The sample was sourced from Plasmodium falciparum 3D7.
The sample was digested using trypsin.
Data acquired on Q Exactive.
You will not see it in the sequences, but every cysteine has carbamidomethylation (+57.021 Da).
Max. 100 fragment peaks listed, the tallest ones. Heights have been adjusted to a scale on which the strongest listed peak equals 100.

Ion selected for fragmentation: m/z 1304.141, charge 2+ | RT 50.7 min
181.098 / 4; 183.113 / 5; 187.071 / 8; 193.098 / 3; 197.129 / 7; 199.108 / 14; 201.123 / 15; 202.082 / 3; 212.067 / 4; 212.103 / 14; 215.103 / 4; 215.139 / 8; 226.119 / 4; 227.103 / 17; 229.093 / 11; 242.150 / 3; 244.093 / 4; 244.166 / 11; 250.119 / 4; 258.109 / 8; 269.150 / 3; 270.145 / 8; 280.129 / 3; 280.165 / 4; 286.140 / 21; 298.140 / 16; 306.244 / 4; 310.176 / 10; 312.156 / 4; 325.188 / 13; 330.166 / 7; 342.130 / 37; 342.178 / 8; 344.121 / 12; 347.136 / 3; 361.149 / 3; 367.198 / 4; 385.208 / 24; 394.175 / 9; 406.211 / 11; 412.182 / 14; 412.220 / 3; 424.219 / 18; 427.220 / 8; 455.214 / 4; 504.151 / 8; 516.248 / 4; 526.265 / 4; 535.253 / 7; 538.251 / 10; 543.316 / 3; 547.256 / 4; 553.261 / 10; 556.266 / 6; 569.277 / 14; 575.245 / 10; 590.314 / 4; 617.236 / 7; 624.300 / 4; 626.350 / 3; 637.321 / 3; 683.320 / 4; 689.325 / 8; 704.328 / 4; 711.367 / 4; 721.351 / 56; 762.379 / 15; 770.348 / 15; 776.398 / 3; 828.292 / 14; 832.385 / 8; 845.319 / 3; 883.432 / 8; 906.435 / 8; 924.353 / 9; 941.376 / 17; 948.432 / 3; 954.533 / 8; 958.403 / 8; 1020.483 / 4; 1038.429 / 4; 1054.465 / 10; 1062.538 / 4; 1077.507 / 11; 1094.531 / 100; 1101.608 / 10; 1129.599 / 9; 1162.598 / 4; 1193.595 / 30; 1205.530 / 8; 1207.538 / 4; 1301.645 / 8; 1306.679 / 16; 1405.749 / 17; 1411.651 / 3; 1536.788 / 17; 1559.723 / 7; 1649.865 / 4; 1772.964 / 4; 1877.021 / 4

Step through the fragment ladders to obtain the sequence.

At charge 2+, a precursor m/z of 1304.141 gives a neutral mass of 2606.267 Da.

y ions: C-terminus first, starting mass water plus a proton (19.018):
y(n) 406.211: +387.193 = an unresolved gap
y(n) 569.277: +163.066 = Y
y(n) 683.320: +114.043 = N
y(n) 770.348: +87.028 = S
y(n) 883.432: +113.084 = L/I
y(n) 1094.531: +211.099 = a gap that may be N + P (this step gives no order)
y(n) 1193.595: +99.064 = V
y(n) 1306.679: +113.084 = L/I
y(n) 1405.749: +99.070 = V
y(n) 1536.788: +131.039 = M
y(n) 1649.865: +113.077 = L/I
Subtracting the last y ion from MH+: 957.41 = an unresolved gap

b series, reading in from the N-terminus, initial value a proton (1.007):
b2 229.093: +228.086 = a gap that may be M + P, or N + N (this step gives no order)
b3 344.121: +115.028 = D
b4 504.151: +160.030 = C(+57.02)
b5 617.236: +113.085 = L/I
b7 845.319: +228.083 = a gap that may be M + P, or N + N (this step gives no order)
b8 958.403: +113.084 = L/I

These steps get as far as [228.086 Da]DCL[228.083 Da]LLMVLV[211.099 Da]LSNY[387.193 Da], leaving the gaps open. L = Leu or Ile.

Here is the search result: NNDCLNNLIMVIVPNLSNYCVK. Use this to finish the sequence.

228.086 Da is NN, whose residues add up to 228.086.
228.083 Da is NN, whose residues add up to 228.086.
211.099 Da is PN, whose residues add up to 211.096.
387.193 Da is C(+57.02)VK, whose residues add up to 387.194.
Whole peptide: calculated 2606.266 Da, measured 2606.267.

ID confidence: confident, 99%
What each peak is: 406.211 is y(3), 569.277 is y(4), 683.320 is y(5), 770.348 is y(6), 883.432 is y(7), 1094.531 is y(9), 1193.595 is y(10), 1306.679 is y(11), 1405.749 is y(12), 1536.788 is y(13), 1649.865 is y(14), 229.093 is b(2), 344.121 is b(3), 504.151 is b(4), 617.236 is b(5), 845.319 is b(7), 958.403 is b(8), 1077.507 is y(9)-NH3, 212.067 is b(2)-NH3, 828.292 is b(7)-NH3, 941.376 is b(8)-NH3, 1054.465 is b(9)-NH3, 325.188 is int PNL, 342.178 is int LNN, 412.220 is int PNLS, 526.265 is int PNLSN, 689.325 is int PNLSNY